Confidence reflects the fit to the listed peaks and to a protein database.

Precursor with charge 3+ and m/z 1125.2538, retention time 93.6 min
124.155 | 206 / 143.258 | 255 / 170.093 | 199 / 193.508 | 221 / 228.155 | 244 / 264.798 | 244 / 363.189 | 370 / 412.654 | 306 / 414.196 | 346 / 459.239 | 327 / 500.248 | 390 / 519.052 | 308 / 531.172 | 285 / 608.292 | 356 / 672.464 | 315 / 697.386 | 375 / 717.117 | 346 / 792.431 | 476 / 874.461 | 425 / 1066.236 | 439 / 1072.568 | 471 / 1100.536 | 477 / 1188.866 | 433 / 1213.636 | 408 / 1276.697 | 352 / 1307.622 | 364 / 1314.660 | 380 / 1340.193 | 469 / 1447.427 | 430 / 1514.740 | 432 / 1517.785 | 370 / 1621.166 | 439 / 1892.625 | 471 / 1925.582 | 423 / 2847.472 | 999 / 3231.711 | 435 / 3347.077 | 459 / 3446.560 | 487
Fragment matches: 363.189 = y(3), 500.248 = y(4), 1100.536 = y(9), 1213.636 = y(10), 1314.660 = y(11), 1514.740 = y(13), 2847.472 = y(24), 414.196 = b(4), 697.386 = b(7), 792.431 = b(14)(2+), 1072.568 = b(19)-NH3(2+)
Proposed peptides:
1. AVDQLGLTYRPQQLYLAETILDQLMHSEK	90%
Mods: none | Formula: C150H241N39O47S | Mass error: +0.2 ppm | Matched intensity: 35% | Bonds covered: 10 of 28 | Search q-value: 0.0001 | Protein match: 3'-5' exonuclease DinG (dinG, Q99U34) | Position in protein: 243-271 | Organism: Staphylococcus aureus | Stretches of unproven order: A1-Q4, G6-L7, T8-L14, Y15-L16, A17-E18, L21-M25, S27-K29

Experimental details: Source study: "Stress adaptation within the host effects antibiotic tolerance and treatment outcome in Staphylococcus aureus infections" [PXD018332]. In terms of species, the sample is from Staphylococcus aureus. Sample conditions: extract: insoluble protein fraction, trypsin digest. Enzyme used for proteolysis: trypsin. Instrument | Q Exactive.